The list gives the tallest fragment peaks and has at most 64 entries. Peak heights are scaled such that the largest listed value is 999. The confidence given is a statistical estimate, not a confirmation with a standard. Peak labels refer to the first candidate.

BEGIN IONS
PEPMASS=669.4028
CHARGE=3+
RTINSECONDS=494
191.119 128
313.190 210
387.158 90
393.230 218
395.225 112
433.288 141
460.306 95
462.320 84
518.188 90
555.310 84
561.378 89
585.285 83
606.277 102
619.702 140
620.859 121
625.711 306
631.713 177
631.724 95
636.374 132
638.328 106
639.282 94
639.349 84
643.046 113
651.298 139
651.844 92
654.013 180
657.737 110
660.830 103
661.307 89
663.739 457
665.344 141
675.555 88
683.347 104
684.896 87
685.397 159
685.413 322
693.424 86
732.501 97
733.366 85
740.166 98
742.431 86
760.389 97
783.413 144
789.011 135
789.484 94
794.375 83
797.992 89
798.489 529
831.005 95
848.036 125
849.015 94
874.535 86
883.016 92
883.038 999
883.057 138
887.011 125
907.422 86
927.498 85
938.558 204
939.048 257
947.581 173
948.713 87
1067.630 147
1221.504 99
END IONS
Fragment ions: 561.378: y5 | 393.230: y7^2+ +SH | 636.374: y11^2+ | 684.896: y12^2+ +P | 797.992: y14^2+ +LL | 883.038: y16^2+ +AV | 631.713: y17^3+ +Q | 313.190: b3 +IQA | 789.484: y14-NH3^2+ | 874.535: y16-NH3^2+ | 938.558: y17-NH3^2+ | 395.225: b4-NH3 | 663.739: parent-NH3^3+
ID: IQAVLLPKKTESHKAKSK, fairly high, 90%
Modifications: none
Formula: C90H160N26O25
Theoretical neutral mass: 2005.2048 Da
Matched intensity: 31%
Bond coverage: 8 of 17
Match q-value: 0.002
Precursor neutral mass: 2005.187 Da
Stretches of unproven order: K8-E11, S12-H13, K14-K18

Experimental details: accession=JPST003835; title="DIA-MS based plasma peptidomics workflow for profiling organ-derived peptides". organism=Mus musculus. Experimental condition: material: liver; extract: endogenous peptide extract. No protease digestion was performed before the peptides were measured. Recorded on timsTOF HT.